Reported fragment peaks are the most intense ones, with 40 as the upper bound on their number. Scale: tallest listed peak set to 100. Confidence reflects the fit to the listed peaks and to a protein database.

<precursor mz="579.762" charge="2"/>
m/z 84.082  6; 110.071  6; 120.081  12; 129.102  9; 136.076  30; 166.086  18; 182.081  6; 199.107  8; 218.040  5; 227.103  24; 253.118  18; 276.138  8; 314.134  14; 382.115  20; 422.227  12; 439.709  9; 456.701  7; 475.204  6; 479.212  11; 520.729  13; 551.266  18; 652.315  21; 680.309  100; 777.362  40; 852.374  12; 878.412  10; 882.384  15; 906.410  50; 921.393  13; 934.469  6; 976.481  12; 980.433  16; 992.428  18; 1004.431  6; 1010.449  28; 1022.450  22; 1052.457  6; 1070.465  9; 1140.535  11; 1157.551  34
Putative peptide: RQHEEPESF
Assignment confidence: near certain
Monoisotopic mass: 1157.5102 Da
Matched intensity: 54%
Bonds covered: 6 of 8
Order not shown by the fragments: R1-H3
Matched peaks:
b5+	680.309
b7+	906.410
b6+	777.362
internal EP	227.103
a5+	652.315
b4+	551.266
y2+	253.118
y1+	166.086
internal PES	314.134
imm F	120.081
b3+	422.227
y4+	479.212
a7+	878.412
internal EP-CO	199.107
b4++	276.138
imm H	110.071

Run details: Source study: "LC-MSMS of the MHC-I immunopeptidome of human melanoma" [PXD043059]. The sample was taken from Homo sapiens. Sample conditions: extract: MHC class I immunoprecipitated peptides. Enzyme field: none; sample not digested. The data come from orbitrap.